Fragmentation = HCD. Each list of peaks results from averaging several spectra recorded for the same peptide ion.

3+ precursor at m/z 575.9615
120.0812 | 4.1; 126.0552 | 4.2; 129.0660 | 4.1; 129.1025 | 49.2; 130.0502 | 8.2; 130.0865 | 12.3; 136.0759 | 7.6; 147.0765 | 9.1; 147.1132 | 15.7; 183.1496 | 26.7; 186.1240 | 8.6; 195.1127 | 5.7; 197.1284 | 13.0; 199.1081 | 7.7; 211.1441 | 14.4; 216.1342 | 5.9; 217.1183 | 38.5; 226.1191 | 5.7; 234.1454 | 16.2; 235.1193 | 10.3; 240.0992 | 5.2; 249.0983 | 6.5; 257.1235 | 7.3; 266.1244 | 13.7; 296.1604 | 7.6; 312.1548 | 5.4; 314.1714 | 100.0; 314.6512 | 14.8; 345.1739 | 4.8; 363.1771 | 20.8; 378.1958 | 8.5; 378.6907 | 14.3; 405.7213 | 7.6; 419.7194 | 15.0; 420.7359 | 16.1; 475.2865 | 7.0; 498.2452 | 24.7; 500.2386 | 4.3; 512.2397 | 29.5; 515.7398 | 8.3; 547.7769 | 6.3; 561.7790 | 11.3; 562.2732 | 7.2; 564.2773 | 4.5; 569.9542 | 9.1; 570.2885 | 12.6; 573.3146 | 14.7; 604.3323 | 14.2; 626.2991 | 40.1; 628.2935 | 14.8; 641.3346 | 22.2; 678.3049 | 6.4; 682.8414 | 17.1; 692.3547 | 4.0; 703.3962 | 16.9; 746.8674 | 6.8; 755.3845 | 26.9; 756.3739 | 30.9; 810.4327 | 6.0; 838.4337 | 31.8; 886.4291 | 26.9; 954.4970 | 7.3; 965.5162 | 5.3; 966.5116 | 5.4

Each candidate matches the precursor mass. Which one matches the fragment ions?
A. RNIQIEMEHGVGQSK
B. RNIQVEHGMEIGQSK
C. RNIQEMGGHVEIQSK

It is C, RNIQEMGGHVEIQSK. Matches (b and y ions) = 5 for A, 5 for B and 15 for C.

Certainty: almost certain
Peak assignments: 129.1025 [y1-H2O] | 130.0865 [y1-NH3] | 136.0759 [b2++] | 147.1132 [y1] | 216.1342 [y2-H2O] | 217.1183 [y2-NH3] | 234.1454 [y2] | 345.1739 [y3-NH3] | 420.7359 [y7++] | 475.2865 [y4] | 512.2397 [b9++] | 561.7790 [b10++] | 562.2732 [b10++ iso1] | 569.9542 [precursor-H2O+++] | 570.2885 [precursor-NH3+++] | 604.3323 [y5] | 626.2991 [b11++] | 641.3346 [b5] | 682.8414 [b12++] | 703.3962 [y6] | 746.8674 [b13++] | 886.4291 [b8] | 954.4970 [y9]